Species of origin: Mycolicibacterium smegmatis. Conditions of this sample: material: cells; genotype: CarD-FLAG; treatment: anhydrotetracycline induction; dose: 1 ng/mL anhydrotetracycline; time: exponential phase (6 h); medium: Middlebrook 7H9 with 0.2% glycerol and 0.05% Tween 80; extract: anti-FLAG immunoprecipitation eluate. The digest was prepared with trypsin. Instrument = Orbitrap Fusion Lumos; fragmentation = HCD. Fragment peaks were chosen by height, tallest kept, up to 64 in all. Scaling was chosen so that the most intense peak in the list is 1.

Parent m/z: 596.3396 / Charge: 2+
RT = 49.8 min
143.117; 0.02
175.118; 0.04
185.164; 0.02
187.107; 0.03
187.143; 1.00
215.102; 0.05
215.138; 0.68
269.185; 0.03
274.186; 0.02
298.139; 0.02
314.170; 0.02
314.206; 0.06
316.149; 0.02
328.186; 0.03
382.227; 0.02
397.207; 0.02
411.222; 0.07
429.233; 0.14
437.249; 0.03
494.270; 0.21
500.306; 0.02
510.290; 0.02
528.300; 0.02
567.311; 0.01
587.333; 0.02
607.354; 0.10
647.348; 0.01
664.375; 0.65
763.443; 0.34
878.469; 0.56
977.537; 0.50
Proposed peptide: TLVDVGLGYVR
Confidence in the match: firm, 99%
Modifications: none
Monoisotopic mass: 1190.6659 Da
Error: -1.1 ppm
Matched intensity: 97%
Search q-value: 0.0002
Protein match: UvrABC system protein A (uvrA, A0QYW4)
Position in protein: 822-832
Protein's organism: Mycolicibacterium smegmatis
Peak identities:
y1+ 175.118
int VD-CO 187.107
a2+ 187.143
int VD 215.102
b2+ 215.138
y2+ 274.186
int VDV 314.170
b3+ 314.206
int LVD 328.186
y7++ 382.227
b4-H2O+ 411.222
b4+ 429.233
y3+ 437.249
y4+ 494.270
a5+ 500.306
b5-H2O+ 510.290
b5+ 528.300
b6-H2O+ 567.311
prec-H2O++ 587.333
y5+ 607.354
y6-NH3+ 647.348
y6+ 664.375
y7+ 763.443
y8+ 878.469
y9+ 977.537